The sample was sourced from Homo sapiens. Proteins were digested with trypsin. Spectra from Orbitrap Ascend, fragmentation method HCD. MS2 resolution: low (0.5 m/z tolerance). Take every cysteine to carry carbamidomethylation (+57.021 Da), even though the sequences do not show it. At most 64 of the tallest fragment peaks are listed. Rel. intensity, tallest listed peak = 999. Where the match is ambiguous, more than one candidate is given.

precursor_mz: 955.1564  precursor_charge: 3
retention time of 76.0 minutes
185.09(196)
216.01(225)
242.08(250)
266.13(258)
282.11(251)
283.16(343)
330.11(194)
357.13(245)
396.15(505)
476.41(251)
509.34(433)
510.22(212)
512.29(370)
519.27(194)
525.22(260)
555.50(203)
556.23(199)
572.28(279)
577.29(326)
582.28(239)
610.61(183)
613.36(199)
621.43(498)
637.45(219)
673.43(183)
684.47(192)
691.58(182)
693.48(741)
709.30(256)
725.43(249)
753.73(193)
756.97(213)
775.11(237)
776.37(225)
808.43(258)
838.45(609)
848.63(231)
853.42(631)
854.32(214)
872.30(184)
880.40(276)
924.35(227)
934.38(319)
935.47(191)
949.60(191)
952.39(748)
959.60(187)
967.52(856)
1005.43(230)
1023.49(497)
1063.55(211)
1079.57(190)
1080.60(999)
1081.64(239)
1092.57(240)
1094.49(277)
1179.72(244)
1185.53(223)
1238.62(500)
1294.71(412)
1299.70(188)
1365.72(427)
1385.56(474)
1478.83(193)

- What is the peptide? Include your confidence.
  {"SGPPGEEAQVASQFIADVIENSQIIQK(+8.01)": "high"}

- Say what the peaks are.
  1080.60 → y9
967.52 → y8
952.39 → b10
693.48 → b14²⁺
853.42 → b9
838.45 → y7
396.15 → b5
1238.62 → b13
1023.49 → b11
1385.56 → b14
509.34 → y4
1365.72 → y12
1294.71 → y11
512.29 → b11²⁺
283.16 → y2
934.38 → b10-H2O
525.22 → b6
266.13 → y2-NH3
242.08 → b3
725.43 → b8
1179.72 → y10
1092.57 → b12-H2O
1081.64 → y9 M+1
1005.43 → b11-H2O
776.37 → b16-H2O²⁺
637.45 → y5
854.32 → b9 M+1
1063.55 → y9-NH3
1478.83 → y13
684.47 → b14-H2O²⁺
935.47 → b10-H2O M+1

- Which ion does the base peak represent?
  The signal at m/z 1080.60 corresponds to y9, namely the last 9 residues (IENSQIIQK), charge 1+.

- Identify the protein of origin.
  Exosome complex component RRP43 (EXOSC8, Q96B26), residues 95 to 121.

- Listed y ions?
  y2, y4, y5, y7, y8, y9, y10, y11, y12 and y13.